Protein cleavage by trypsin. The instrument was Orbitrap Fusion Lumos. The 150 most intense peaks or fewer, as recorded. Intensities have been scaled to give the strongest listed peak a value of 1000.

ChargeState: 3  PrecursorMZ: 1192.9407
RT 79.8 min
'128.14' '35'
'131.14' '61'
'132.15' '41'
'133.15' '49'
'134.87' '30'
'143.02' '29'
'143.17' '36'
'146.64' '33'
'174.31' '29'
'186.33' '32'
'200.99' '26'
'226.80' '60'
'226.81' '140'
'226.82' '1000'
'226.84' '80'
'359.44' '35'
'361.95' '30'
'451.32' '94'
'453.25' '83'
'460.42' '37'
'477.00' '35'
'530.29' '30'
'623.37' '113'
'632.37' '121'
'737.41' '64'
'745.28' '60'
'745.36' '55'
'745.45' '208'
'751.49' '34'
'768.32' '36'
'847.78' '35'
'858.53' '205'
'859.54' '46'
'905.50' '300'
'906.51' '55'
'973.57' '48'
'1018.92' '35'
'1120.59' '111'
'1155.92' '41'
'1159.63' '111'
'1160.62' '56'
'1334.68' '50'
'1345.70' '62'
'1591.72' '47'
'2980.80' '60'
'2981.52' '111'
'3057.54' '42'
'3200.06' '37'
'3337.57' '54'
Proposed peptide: (+304.21)-QQALIN(+0.98)GEWLDANNGEAIDVTNPANGDK(+304.21)
Certainty: fairly confident, 90%
Modified residues: a TMTpro tag on the N-terminus, deamidation on N6 and a TMTpro tag on K28
Calculated monoisotopic mass: 3575.7989 Da
Mass error: +0.4 ppm
Cleavages seen: 12 of 27
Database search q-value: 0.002
Order not fixed by the main ion series: Q1-A3, G7-E8, L10-I18, D19-V20, T21-N22, P23-A24, G26-D27
Fragment ions: 905.50 y6, 745.45 b4, 858.53 b5, 632.37 b3, 623.37 y3, 1159.63 b8, 1120.59 y8, 451.32 y1, 453.25 y6++, 737.41 y4, 1345.70 b9, 131.14 reporter ion, 1160.62 b8 isotope, 906.51 y6 isotope, 1334.68 y10, 133.15 reporter ion, 973.57 b6, 132.15 reporter ion, 128.14 reporter ion